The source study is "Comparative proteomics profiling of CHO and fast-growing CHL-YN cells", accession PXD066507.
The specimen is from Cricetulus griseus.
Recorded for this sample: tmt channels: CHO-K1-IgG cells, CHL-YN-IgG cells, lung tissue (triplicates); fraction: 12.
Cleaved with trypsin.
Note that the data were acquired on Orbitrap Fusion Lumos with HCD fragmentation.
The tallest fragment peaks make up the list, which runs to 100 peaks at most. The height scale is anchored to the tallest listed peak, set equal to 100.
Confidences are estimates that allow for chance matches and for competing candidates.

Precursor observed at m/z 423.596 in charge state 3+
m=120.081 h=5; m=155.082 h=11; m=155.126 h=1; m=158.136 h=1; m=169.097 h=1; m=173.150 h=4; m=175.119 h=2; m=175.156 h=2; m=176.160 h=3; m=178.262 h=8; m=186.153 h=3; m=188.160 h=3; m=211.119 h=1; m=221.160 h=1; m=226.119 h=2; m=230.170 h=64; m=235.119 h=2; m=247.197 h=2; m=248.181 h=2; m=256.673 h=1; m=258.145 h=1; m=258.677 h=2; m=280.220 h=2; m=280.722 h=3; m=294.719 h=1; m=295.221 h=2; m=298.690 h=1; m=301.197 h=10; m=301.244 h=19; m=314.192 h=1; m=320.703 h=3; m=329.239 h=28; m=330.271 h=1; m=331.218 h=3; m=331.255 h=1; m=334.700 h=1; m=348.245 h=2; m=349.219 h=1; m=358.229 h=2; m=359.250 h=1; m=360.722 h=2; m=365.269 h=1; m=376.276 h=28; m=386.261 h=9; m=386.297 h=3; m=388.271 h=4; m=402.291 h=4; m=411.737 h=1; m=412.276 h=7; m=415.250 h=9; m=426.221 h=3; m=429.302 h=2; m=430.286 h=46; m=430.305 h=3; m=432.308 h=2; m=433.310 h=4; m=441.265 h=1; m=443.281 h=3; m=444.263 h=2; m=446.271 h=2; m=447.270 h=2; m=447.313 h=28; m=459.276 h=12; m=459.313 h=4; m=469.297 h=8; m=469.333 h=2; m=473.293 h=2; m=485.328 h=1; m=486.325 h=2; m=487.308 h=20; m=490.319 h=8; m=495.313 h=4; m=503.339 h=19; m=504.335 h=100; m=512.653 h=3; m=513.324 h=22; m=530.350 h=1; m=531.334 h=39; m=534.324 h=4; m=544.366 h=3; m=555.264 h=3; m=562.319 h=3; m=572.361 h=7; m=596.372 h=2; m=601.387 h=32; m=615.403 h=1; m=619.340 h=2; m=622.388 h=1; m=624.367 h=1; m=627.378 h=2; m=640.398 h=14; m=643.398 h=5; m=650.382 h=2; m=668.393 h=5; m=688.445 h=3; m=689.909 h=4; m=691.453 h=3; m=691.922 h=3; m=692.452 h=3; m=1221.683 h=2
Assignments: 376.276 y1 +K(+229.16), 447.313 y2 +A, 504.335 y3 +G, 601.387 y4 +P, 301.197 y4 2+, 329.239 b1 +(+229.16)-V, 430.286 b2 +T, 531.334 b3 +T, 668.393 b4 +H, 334.700 b4 2+, 411.737 b6 2+ +PG, 359.250 y1-NH3, 429.302 y2-H2O, 486.325 y3-H2O, 487.308 y3-NH3, 412.276 b2-H2O, 513.324 b3-H2O, 650.382 b4-H2O, 301.244 a1, 402.291 a2, 503.339 a3, 640.398 a4, 155.082 internal PG, 226.119 internal PGA, 235.119 internal HP, 230.170 whole tag
Best candidate: (+229.16)-VTTHPGAK(+229.16)
Match confidence: 99%
Next best: -
PTMs: a TMT 6/10/11-plex tag on the N-terminus and a TMT 6/10/11-plex tag on K8 | Calculated mass: 1267.7654 Da | Explained intensity: 70% | Cleavages seen: 7 of 7 | Residues whose order the peaks leave open: none